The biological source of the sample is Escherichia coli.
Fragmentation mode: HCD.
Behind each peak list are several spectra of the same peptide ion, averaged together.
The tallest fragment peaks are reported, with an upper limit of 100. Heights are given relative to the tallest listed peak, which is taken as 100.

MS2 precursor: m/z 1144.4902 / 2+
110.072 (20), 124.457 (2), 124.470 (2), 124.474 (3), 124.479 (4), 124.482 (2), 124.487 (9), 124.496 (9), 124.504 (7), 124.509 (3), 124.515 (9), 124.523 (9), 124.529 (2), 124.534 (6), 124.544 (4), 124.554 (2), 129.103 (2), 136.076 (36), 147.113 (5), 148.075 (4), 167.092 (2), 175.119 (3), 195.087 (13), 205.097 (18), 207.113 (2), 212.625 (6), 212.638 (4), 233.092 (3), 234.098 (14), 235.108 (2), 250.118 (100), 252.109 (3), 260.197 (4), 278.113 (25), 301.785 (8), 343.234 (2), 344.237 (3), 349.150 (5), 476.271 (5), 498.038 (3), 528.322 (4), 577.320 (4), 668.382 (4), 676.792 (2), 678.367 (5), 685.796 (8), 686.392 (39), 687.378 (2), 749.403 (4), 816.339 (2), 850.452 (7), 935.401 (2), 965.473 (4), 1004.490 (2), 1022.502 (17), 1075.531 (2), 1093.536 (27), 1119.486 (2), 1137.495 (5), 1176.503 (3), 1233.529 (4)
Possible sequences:
1. DAKEGS(+79.97)VKGY(+79.97)AGDTATTSEIK	0.99
Chemical formula: C89H148N24O42P2
Calculated mass: 2286.9658 Da
Explained intensity: 24%
Backbone bonds with an ion: 10 of 20
Species: Escherichia coli
Stretches of unproven order: D1-Y10, S18-E19
Explained peaks:
| m/z | ion |
|---|---|
| 136.076 | immonium Y |
| 1093.536 | y11 |
| 1022.502 | y10 |
| 850.452 | y8 |
| 678.367 | y6 |
| 476.271 | y4 |
| 147.113 | y1 |
| 577.320 | y5 |
| 965.473 | y9 |
| 749.403 | y7 |
| 260.197 | y2 |
| 1075.531 | y11-H2O |
| 1004.490 | y10-H2O |
| 129.103 | y1-H2O |